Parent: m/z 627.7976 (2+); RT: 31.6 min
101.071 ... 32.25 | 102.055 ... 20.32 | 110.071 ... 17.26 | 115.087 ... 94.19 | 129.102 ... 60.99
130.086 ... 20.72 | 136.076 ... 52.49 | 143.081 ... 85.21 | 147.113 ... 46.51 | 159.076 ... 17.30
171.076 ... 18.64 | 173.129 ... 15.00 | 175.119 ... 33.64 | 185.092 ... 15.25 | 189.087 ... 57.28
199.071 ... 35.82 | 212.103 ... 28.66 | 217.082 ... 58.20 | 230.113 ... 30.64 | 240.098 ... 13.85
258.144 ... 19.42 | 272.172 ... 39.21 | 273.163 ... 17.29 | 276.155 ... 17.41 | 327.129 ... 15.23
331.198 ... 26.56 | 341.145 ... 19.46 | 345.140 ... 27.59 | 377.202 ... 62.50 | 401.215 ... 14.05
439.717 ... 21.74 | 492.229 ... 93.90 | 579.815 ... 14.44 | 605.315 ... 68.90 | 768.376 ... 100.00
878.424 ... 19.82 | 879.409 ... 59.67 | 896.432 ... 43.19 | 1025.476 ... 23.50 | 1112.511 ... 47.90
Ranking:
- AASEQYIDTEK, 99%
Modifications: none | Molecular formula: C53H83N13O22 | Mass error: +2.5 ppm | Source protein: Intersectin-2 (ITSN2, Q9NZM3) | Location: 1541-1551 | Precursor neutral mass: 1253.581 Da
Interpreted peaks:
768.38	y6
115.09	a2
492.23	y4
143.08	b2
605.32	y5
377.20	y3
129.10	y1-H2O
879.41	y7-NH3
217.08	int SE
189.09	int SE-CO
136.08	imm Y
1112.51	y9
147.11	y1
896.43	y7
199.07	int SE-H2O
101.07	imm Q
230.11	b3
212.10	b3-H2O
345.14	int SEQ
1025.48	y8
439.72	y7-H2O(2+)
130.09	y1-NH3
102.06	imm E
878.42	y7-H2O
341.15	b4-H2O
258.14	y2-H2O
276.16	y2
159.08	int AS
327.13	int SEQ-H2O

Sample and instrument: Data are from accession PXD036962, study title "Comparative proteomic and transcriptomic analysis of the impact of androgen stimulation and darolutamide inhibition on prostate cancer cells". The origin of the sample is Homo sapiens. Experimental condition: strain: VCaP; material: prostate cancer cell line. The proteins underwent trypsin digestion. For these measurements the instrument was Q Exactive Plus and fragmentation was done by HCD.